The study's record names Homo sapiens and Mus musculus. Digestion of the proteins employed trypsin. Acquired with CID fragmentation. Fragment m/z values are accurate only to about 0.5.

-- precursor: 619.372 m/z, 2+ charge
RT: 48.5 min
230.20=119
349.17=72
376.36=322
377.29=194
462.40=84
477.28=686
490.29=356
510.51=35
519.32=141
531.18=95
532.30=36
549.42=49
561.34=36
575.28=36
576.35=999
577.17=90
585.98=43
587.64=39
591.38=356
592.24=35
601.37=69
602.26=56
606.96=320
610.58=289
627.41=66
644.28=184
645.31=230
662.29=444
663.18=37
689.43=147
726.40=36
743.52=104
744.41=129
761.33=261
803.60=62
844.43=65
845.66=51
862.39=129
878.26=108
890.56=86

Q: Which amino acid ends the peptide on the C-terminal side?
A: Lysine [K].

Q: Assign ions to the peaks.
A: 376.36 (y1+); 477.28 (y2+); 519.32 (y7++); 531.18 (b5-H2O+); 549.42 (b5+); 576.35 (y3+); 577.17 (y3+ iso1); 610.58 (precursor-H2O++); 644.28 (b6-H2O+); 645.31 (b6-NH3+); 662.29 (b6+); 663.18 (b6+ iso1); 689.43 (y4+); 744.41 (b7-NH3+); 761.33 (b7+); 803.60 (y5+); 844.43 (b8-H2O+); 862.39 (b8+); 890.56 (y6+)

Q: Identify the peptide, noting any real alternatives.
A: SLFSNIVTK[+229.1629]
Match confidence: secure

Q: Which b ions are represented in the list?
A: b5, b6, b7 and b8.

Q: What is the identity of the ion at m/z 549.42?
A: What appears at m/z 549.42 is b5+, namely the first 5 residues (SLFSN), charge 1+.

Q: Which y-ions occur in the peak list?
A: y1, y2, y3, y4, y5, y6 and y7.

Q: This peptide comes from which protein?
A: Bifunctional purine biosynthesis protein ATIC (Atic, Q9CWJ9, Mus musculus), residues 398 to 406.